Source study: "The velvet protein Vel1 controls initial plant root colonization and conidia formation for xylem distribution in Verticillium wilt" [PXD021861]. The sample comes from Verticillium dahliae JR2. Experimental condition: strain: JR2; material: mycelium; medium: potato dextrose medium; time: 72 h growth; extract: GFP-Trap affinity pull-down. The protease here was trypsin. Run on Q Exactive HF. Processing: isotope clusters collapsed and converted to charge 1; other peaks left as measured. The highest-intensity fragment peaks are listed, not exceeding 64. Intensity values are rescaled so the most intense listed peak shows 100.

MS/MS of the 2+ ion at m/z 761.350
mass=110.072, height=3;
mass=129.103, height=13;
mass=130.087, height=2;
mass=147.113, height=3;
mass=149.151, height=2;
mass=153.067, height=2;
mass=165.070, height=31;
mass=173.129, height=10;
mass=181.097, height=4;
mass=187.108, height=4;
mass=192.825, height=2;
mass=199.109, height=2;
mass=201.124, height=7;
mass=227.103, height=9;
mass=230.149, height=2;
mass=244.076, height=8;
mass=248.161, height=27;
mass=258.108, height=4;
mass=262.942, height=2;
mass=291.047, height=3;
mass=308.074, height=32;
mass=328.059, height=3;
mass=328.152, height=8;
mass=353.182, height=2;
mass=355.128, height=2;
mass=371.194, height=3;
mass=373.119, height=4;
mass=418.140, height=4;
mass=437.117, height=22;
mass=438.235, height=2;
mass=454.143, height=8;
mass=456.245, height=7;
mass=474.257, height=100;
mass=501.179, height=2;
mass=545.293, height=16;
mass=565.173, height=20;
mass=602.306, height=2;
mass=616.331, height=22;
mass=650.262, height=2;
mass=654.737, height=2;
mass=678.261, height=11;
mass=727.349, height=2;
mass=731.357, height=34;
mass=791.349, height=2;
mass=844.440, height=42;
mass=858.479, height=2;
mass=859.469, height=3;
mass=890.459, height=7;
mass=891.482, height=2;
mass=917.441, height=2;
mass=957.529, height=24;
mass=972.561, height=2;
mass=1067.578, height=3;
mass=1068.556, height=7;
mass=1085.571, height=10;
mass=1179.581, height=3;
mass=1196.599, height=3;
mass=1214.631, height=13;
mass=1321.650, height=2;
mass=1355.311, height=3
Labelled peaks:
147.113  y1 +K
248.161  y2 +T
474.257  y4 +PE
545.293  y5 +A
616.331  y6 +A
731.357  y7 +D
844.440  y8 +L
957.529  y9 +I
1214.631  y11 +EQ
308.074  b2 +M(ox)C(cam)
437.117  b3 +E
565.173  b4 +Q
678.261  b5 +I
791.349  b6 +L
129.103  y1-H2O
130.087  y1-NH3
230.149  y2-H2O
456.245  y4-H2O
1067.578  y10-H2O
1068.556  y10-NH3
244.076  b2-CH4SO
373.119  b3-CH4SO
501.179  b4-CH4SO
727.349  b6-CH4SO
650.262  a5
199.109  internal PE-CO
227.103  internal PE
258.108  internal EQ
328.152  internal PET
353.182  internal EQI-H2O
371.194  internal EQI
418.140  internal C(cam)EQ
Call: M(ox)C(cam)EQILDAAPETK
Posterior probability: 0.99
Other candidates: -
PTMs: oxidation on M1 and carbamidomethylation on C2 | Calculated mass: 1520.6851 Da | Intensity explained: 78% | Backbone bonds with an ion: 10 of 12 | Protein match: Uricase (BJF96_g1871, A0A2J8EDF5) | Species: Verticillium dahliae | Order not fixed by the main ion series: M1-C2, P10-E11